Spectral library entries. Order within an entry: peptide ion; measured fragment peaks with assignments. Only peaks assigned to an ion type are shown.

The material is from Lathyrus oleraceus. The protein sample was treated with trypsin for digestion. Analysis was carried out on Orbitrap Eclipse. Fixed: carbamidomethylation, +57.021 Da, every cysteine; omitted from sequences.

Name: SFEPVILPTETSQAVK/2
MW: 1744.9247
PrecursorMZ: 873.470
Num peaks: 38
120.081 33 immonium F
129.102 19 y1-H2O
169.134 142 int. PV-CO
197.129 147 int. PV
207.114 238 a2
235.109 91 b2
277.120 21 int. FE
310.214 232 int. PVI
317.218 13 y3
326.173 17 int. EPV
328.153 14 int. PTE
364.152 51 b3
423.298 81 int. PVIL
429.199 20 int. PTET
443.194 14 b4-H2O
445.278 13 y4
461.204 26 b4
480.756 45 y9++
542.266 19 b5-H2O
560.273 81 b5
633.359 42 y6
644.292 24 int. PTETSQ
645.363 21 a6
655.341 22 b6-H2O
673.356 62 b6
691.898 74 y13++
762.396 18 y7
768.431 16 b7-H2O
786.434 33 b7
846.430 16 y8-NH3
863.442 36 y8
942.490 27 y9-H2O
960.500 999 y9
1055.571 20 y10-H2O
1073.583 423 y10
1186.669 234 y11
1285.729 37 y12
1382.788 190 y13
How sure: very strong, 99%

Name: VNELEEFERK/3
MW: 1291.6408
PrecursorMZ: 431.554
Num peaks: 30
102.054 193 immonium E
120.080 395 immonium F
129.101 308 y1-H2O
130.085 146 y1-NH3
147.112 236 y1
197.091 80 b2-NH3
214.118 127 b2
215.138 329 int. EL-CO
216.097 350 int. NE-CO
225.123 80 int. EL-H2O
226.081 208 int. NE-H2O
243.133 112 int. EL
244.092 335 int. NE
290.165 89 y4++
303.214 241 y2
345.682 92 y5-H2O++
357.176 142 int. NEL
410.203 284 y6-H2O++
419.208 114 y6++
475.750 194 y7++
531.269 221 y8-H2O++
540.270 73 y8++
579.320 518 y4
588.781 209 y9-NH3++
597.292 202 y9++
690.356 126 y5-H2O
708.367 775 y5
819.401 214 y6-H2O
837.410 999 y6
950.495 557 y7
How sure: very strong, 99%